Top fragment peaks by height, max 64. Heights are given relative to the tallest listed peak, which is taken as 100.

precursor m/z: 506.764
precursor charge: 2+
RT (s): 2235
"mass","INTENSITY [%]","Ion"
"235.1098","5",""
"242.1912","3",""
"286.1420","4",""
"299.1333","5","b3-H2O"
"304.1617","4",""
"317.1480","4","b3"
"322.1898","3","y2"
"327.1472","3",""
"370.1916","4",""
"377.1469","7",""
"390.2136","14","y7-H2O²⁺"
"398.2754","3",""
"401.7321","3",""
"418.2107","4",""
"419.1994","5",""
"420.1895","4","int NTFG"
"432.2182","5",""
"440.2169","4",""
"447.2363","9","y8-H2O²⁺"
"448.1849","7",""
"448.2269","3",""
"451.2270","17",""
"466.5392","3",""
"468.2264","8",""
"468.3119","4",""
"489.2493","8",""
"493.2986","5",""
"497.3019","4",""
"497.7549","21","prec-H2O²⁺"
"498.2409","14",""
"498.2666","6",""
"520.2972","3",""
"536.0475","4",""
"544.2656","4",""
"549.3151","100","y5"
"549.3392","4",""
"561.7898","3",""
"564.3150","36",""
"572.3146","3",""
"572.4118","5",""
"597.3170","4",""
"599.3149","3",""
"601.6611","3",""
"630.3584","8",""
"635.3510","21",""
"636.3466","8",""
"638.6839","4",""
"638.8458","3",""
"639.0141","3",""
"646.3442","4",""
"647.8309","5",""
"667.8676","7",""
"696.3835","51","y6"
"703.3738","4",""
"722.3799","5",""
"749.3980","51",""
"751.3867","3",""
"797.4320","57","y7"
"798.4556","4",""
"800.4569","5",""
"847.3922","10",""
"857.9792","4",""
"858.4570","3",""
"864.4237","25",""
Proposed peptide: TNTFGAVFR (confidence 40%)
Precursor neutral mass: 1011.513 Da

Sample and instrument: Protein digestion was performed with trypsin. Measured on timsTOF Pro.